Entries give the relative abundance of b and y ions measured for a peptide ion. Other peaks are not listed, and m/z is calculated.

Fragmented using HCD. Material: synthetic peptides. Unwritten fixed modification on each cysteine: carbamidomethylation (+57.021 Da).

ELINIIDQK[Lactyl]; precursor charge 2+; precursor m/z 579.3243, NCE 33
219.134 / 0.01 (y1) | 243.134 / 0.12 (b2) | 356.218 / 0.07 (b3)
462.219 / 0.38 (y3) | 470.261 / 0.04 (b4) | 575.304 / 0.68 (y4)
583.345 / 0.07 (b5) | 688.388 / 0.75 (y5) | 811.456 / 0.02 (b7)
915.515 / 1.00 (y7)

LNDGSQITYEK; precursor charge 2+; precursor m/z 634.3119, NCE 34
147.113 / 0.32 (y1) | 228.134 / 0.45 (b2) | 276.155 / 0.31 (y2)
343.161 / 0.14 (b3) | 439.219 / 0.53 (y3) | 487.215 / 0.02 (b5)
540.266 / 0.99 (y4) | 615.273 / 0.04 (b6) | 653.350 / 0.44 (y5)
781.409 / 0.21 (y6) | 868.441 / 0.33 (y7) | 925.463 / 0.75 (y8)
1040.490 / 1.00 (y9) | 1154.532 / 0.58 (y10)

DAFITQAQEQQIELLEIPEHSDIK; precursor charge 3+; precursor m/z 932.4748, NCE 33
147.113 / 0.08 (y1) | 187.071 / 0.21 (b2) | 260.197 / 0.12 (y2)
334.140 / 0.68 (b3) | 375.224 / 0.03 (y3) | 413.209 / 0.03 (y7++)
447.224 / 0.10 (b4) | 462.256 / 0.10 (y4) | 548.271 / 0.04 (b5)
599.315 / 0.15 (y5) | 676.330 / 0.02 (b6) | 728.357 / 0.03 (y6)
747.367 / 0.05 (b7) | 825.410 / 1.00 (y7) | 938.494 / 0.21 (y8)
1025.029 / 0.03 (y17++) | 1060.547 / 0.03 (y18++) | 1067.537 / 0.25 (y9)
1175.100 / 0.04 (y20++) | 1180.621 / 0.26 (y10) | 1231.642 / 0.02 (y21++)
1293.705 / 0.16 (y11) | 1422.747 / 0.22 (y12) | 1535.832 / 0.08 (y13)
1663.890 / 0.05 (y14) | 1791.949 / 0.02 (y15)

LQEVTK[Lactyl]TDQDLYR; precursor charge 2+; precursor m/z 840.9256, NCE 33
175.119 / 0.39 (y1) | 242.150 / 0.63 (b2) | 338.182 / 0.11 (y2)
371.193 / 0.45 (b3) | 386.216 / 0.05 (b6++) | 451.266 / 0.25 (y3)
470.261 / 0.03 (b4) | 566.293 / 0.11 (y4) | 694.352 / 0.32 (y5)
809.379 / 0.21 (y6) | 910.427 / 0.63 (y7) | 1110.543 / 0.47 (y8)
1211.590 / 1.00 (y9) | 1310.659 / 0.46 (y10) | 1439.701 / 0.71 (y11)

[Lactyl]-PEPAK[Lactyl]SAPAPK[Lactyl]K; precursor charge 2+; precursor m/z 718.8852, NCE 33
147.113 / 0.54 (y1) | 170.081 / 0.10 (b1) | 342.208 / 0.14 (y6++)
347.229 / 0.13 (y2) | 444.282 / 1.00 (y3) | 515.319 / 0.07 (y4)
569.827 / 0.10 (y10++) | 612.372 / 0.42 (y5) | 683.409 / 0.16 (y6)
770.441 / 0.20 (y7) | 1138.647 / 0.07 (y10)

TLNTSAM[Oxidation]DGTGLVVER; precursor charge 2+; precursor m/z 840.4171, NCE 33
175.119 / 0.57 (y1) | 215.139 / 0.24 (b2) | 304.162 / 0.09 (y2)
329.182 / 1.00 (b3) | 403.230 / 0.06 (y3) | 430.230 / 0.10 (b4)
502.298 / 0.08 (y4) | 615.382 / 0.12 (y5)

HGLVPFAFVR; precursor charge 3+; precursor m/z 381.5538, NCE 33
175.119 / 0.33 (y1) | 195.088 / 0.31 (b2) | 274.187 / 0.12 (y2)
308.172 / 0.66 (b3) | 407.240 / 1.00 (b4) | 421.256 / 0.27 (y3)
492.293 / 0.56 (y4) | 639.361 / 0.30 (y5) | 736.414 / 0.05 (y6)

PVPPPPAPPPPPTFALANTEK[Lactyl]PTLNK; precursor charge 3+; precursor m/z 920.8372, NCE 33
147.113 / 0.16 (y1) | 197.128 / 0.19 (b2) | 261.156 / 0.26 (y2)
294.181 / 0.09 (b3) | 374.240 / 0.09 (y3) | 391.234 / 0.05 (b4)
501.777 / 0.05 (y8++) | 572.340 / 1.00 (y5) | 656.377 / 0.46 (b7)
686.378 / 0.12 (y12++) | 753.429 / 0.05 (b8) | 772.456 / 0.30 (y6)
850.482 / 0.06 (b9) | 901.499 / 0.15 (y7) | 907.488 / 0.05 (y16++)
947.535 / 0.13 (b10) | 956.015 / 0.05 (y17++) | 1002.547 / 0.24 (y8)
1004.541 / 0.10 (y18++) | 1116.589 / 0.42 (y9) | 1187.627 / 0.36 (y10)
1242.688 / 0.07 (b13) | 1300.711 / 0.12 (y11) | 1371.748 / 0.05 (y12)
1716.917 / 0.05 (y15)

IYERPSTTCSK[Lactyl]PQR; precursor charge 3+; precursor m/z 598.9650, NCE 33
175.119 / 0.37 (y1) | 200.619 / 0.12 (y3++) | 277.155 / 0.11 (b2)
281.653 / 0.04 (b4++) | 303.178 / 0.09 (y2) | 400.230 / 1.00 (y3)
424.219 / 0.08 (b7++) | 562.298 / 0.08 (b4) | 568.772 / 0.28 (y9++)
600.346 / 0.40 (y4) | 687.378 / 0.59 (y5) | 746.383 / 0.04 (b6)
759.870 / 0.04 (y12++) | 841.402 / 0.08 (y13++) | 847.409 / 0.04 (y6)
948.479 / 0.23 (b8) | 1136.536 / 0.20 (y9)

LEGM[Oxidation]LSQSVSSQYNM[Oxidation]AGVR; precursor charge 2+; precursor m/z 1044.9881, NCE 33
175.119 / 0.33 (y1) | 243.134 / 0.16 (b2) | 274.187 / 0.05 (y2)
300.155 / 0.58 (b3) | 331.209 / 0.26 (y3) | 402.246 / 0.22 (y4)
447.191 / 0.58 (b4) | 521.243 / 0.03 (y9++) | 549.281 / 0.10 (y5)
560.275 / 0.09 (b5) | 647.307 / 0.05 (b6) | 663.324 / 0.20 (y6)
775.365 / 0.06 (b7) | 826.388 / 0.24 (y7) | 862.398 / 0.05 (b8)
954.446 / 0.14 (y8) | 1041.478 / 0.36 (y9) | 1048.498 / 0.03 (b10)
1128.510 / 1.00 (y10) | 1227.579 / 0.34 (y11) | 1314.611 / 0.61 (y12)
1426.652 / 0.08 (b13) | 1442.669 / 0.28 (y13) | 1529.701 / 0.34 (y14)
1642.785 / 0.10 (y15)

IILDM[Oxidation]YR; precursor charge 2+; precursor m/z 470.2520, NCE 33
175.119 / 0.24 (y1) | 227.175 / 0.35 (b2) | 338.182 / 0.08 (y2)
357.168 / 0.03 (y5++) | 413.710 / 0.01 (y6++) | 485.218 / 0.22 (y3)
600.245 / 0.48 (y4) | 713.329 / 1.00 (y5) | 826.413 / 0.25 (y6)

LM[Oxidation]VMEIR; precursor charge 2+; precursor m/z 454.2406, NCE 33
175.119 / 0.20 (y1) | 261.127 / 0.19 (b2) | 288.203 / 0.40 (y2)
360.195 / 0.04 (b3) | 397.699 / 0.01 (y6++) | 417.246 / 0.10 (y3)
548.286 / 0.42 (y4) | 647.354 / 1.00 (y5) | 794.390 / 0.15 (y6)